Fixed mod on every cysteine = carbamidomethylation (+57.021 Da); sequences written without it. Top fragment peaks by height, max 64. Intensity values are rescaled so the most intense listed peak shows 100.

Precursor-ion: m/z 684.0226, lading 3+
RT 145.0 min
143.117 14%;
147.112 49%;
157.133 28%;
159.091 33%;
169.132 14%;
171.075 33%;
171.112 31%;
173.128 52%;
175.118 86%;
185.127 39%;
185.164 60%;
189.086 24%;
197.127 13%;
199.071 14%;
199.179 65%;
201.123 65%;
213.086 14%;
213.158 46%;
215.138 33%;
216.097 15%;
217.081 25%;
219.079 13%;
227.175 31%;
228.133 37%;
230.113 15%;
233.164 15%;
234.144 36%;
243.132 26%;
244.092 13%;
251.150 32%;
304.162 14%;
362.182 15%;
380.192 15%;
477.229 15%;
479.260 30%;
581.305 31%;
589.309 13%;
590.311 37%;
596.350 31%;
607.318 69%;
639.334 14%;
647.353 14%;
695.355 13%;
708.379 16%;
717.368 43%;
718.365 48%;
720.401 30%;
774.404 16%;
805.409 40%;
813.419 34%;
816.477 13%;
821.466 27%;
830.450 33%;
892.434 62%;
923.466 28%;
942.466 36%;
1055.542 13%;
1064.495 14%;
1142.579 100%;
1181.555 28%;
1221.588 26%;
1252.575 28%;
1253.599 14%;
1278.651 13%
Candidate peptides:
1) VLSLETSVSELSSQLNESK	almost certain
Formula: C86H148N22O35
Monoisotopic mass: 2049.0477 Da
Error: -0.9 ppm
Cleavages seen: 9 of 18
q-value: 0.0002
Protein: Early endosome antigen 1 (Eea1, Q8BL66)
Protein positions: 616-634
Taxon: Mus musculus
Fragment ions:
143.117 14% ?;
147.112 49% y1;
157.133 28% ?;
159.091 33% ?;
169.132 14% ?;
171.075 33% ?;
171.112 31% ?;
173.128 52% ?;
175.118 86% ?;
185.127 39% ?;
185.164 60% a2;
189.086 24% ?;
197.127 13% ?;
199.071 14% ?;
199.179 65% ?;
201.123 65% ?;
213.086 14% ?;
213.158 46% b2;
215.138 33% ?;
216.097 15% ?;
217.081 25% ?;
219.079 13% ?;
227.175 31% ?;
228.133 37% ?;
230.113 15% y4-H2O++;
233.164 15% ?;
234.144 36% y2;
243.132 26% ?;
244.092 13% ?;
251.150 32% ?;
304.162 14% ?;
362.182 15% ?;
380.192 15% ?;
477.229 15% y4;
479.260 30% ?;
581.305 31% ?;
589.309 13% ?;
590.311 37% y5;
596.350 31% ?;
607.318 69% ?;
639.334 14% ?;
647.353 14% ?;
695.355 13% y13-H2O++;
708.379 16% ?;
717.368 43% ?;
718.365 48% y6;
720.401 30% ?;
774.404 16% ?;
805.409 40% y7;
813.419 34% ?;
816.477 13% ?;
821.466 27% ?;
830.450 33% ?;
892.434 62% y8;
923.466 28% ?;
942.466 36% ?;
1055.542 13% ?;
1064.495 14% ?;
1142.579 100% ?;
1181.555 28% ?;
1221.588 26% y11;
1252.575 28% ?;
1253.599 14% ?;
1278.651 13% ?

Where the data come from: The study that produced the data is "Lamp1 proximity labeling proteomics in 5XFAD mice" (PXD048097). Source organism: Mus musculus. Recorded for this sample: treatment: proximity labeling with Lamp1 bait. Peptides were generated by digestion with trypsin. Acquisition details: instrument Q Exactive, fragmentation HCD.